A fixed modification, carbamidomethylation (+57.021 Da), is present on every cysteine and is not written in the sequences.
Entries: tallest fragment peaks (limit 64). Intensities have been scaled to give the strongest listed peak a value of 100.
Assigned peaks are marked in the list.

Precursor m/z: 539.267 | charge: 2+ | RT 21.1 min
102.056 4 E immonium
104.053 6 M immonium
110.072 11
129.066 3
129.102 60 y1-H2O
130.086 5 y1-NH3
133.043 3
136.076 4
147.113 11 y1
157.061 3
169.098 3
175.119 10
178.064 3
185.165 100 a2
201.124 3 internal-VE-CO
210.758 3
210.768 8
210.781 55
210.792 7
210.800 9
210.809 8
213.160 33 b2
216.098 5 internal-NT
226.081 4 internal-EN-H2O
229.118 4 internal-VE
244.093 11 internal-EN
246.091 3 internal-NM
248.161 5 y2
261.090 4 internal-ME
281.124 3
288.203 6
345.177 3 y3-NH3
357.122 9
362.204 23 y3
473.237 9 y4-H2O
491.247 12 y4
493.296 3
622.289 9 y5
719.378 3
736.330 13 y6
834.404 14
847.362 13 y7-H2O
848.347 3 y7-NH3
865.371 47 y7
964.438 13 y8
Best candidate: IVENMENTK [secure, 99%]
Calculated mass: 1076.5172 Da | Share of listed intensity explained: 71% | Source protein: Uncharacterized protein (BOX15_Mlig031165g1, A0A267DNS2) | Position in protein: 56-64 | Protein's organism: Macrostomum lignano | Stretches of unproven order: none

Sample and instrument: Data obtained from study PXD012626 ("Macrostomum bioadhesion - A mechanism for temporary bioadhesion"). Derived from Macrostomum lignano. The sample: strain: DV1; material: tail tissue; extract: deglycosylated. Peptides were generated by digestion with trypsin. Instrument and fragmentation method: Q Exactive, HCD.